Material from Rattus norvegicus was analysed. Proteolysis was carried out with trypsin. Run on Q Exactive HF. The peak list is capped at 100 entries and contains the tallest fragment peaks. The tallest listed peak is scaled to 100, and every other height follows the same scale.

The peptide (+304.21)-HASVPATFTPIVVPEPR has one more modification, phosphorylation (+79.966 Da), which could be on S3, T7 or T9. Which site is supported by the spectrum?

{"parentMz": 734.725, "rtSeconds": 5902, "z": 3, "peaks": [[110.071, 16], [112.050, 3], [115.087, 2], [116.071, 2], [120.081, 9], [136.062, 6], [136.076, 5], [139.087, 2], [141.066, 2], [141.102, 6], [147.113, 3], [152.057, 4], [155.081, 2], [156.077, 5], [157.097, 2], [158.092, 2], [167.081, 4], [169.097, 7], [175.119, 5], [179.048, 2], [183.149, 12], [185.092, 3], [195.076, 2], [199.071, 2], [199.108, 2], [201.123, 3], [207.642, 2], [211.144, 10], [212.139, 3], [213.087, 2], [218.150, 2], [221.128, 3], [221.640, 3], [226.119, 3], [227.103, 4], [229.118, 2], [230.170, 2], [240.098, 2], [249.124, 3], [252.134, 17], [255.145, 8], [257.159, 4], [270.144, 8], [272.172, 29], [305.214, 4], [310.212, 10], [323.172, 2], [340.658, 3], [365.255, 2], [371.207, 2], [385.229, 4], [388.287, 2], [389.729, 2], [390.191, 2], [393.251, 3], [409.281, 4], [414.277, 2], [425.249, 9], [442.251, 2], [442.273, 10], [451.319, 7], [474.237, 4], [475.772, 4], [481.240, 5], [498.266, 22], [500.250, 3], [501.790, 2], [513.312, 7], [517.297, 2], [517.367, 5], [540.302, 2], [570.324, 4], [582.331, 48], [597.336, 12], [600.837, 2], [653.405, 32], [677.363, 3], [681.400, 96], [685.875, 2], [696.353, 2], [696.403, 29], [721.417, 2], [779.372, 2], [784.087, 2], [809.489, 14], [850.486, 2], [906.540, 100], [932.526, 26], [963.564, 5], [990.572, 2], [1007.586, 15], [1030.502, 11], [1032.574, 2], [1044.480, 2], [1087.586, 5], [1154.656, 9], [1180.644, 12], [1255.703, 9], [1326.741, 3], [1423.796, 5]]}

(+304.21)-HAS(+79.97)VPATFTPIVVPEPR, modified at S3. S3 accounts for b6++ at 474.237, y11+ at 1255.703 and y13+ at 1423.796, which T7 cannot do. Checked against y9+ at 1007.586, y10+ at 1154.656 and y11+ at 1255.703: S3 fits, no fit for T9.

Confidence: 99%
Fragment matches:
y1+	175.119
y2+	272.172
y4+	498.266
y5+	597.336
y6+	696.403
y7+	809.489
y8+	906.540
y9+	1007.586
y10+	1154.656
y11+	1255.703
y12+	1326.741
y13+	1423.796
b1+	442.273
b1++	221.640
b2+	513.312
b2++	257.159
b3++	340.658
b4+	779.372
b4++	390.191
b6++	474.237
y1-NH3+	158.092
y2-NH3+	255.145
y4-NH3+	481.240
b3-H3PO4+	582.331
b4-H3PO4+	681.400
b5-H3PO4++	389.729
b6-H3PO4++	425.249
b7-H2O+	1030.502
b7-H3PO4++	475.772
a1+	414.277
internal PA-CO	141.102
internal PA	169.097
internal PI-CO	183.149
internal TP	199.108
internal PI	211.144
internal TF-CO	221.128
internal PE	227.103
internal TF	249.124
internal PAT-H2O	252.134
internal PAT	270.144
internal PIV	310.212
internal PIVV	409.281
Imm-H	110.071
Imm-F	120.081
whole tag	305.214